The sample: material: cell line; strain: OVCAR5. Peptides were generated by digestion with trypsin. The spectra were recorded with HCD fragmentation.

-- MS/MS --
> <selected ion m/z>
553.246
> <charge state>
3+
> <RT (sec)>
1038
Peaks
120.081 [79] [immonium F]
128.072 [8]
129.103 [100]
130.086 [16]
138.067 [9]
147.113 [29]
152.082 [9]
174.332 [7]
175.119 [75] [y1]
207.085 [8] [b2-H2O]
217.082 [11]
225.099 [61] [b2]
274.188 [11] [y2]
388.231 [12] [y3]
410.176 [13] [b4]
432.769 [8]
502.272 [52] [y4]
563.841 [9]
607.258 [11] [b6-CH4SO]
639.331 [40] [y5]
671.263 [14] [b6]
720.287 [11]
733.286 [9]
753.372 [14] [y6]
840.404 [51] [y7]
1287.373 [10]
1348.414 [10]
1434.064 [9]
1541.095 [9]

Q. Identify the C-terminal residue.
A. The residue is arginine (R).

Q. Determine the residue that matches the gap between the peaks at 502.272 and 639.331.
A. Here the gap is 137.059, a match for histidine (H) with its residue mass of 137.059.

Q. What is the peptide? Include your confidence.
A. HSANM(ox)NFSNHNNVR
How sure: confident

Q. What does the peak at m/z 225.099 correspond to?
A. m/z 225.099 = b2; the first 2 residues (HS), charge 1+.

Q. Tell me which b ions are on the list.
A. b2, b4 and b6.

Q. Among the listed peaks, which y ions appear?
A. y1, y2, y3, y4, y5, y6 and y7.

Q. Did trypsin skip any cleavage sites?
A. None.